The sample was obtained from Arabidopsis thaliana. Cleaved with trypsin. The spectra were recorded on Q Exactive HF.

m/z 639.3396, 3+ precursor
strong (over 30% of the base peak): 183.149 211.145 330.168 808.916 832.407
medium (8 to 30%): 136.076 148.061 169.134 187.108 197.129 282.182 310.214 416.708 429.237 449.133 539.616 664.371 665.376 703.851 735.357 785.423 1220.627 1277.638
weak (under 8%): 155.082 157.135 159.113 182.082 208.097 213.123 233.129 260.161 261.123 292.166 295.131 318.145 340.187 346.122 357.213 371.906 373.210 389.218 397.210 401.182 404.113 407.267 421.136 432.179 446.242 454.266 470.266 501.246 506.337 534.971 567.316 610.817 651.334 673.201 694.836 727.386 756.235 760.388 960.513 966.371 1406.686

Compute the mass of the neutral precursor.
1914.997 Da = 3 × (m/z − 1.00728).

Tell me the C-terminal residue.
Tyrosine (Y).

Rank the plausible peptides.
VSIPIEGPYKPPHYRY
How sure: 99%

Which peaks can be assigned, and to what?
136.076 → Imm-Y
159.113 → a2
182.082 → y1
187.108 → b2
282.182 → b3-H2O
318.145 → int. GPY
340.187 → int. PIE
389.218 → int. PYK
397.210 → int. PIEG
416.708 → y6 2+
446.242 → int. GPYK
501.246 → y3
539.616 → y13 3+
610.817 → y9 2+
651.334 → int. PPHYR
694.836 → y11-H2O 2+
703.851 → y11 2+
735.357 → y5
760.388 → y12 2+
808.916 → y13 2+
832.407 → y6
960.513 → y7
1220.627 → y9
1277.638 → y10
1406.686 → y11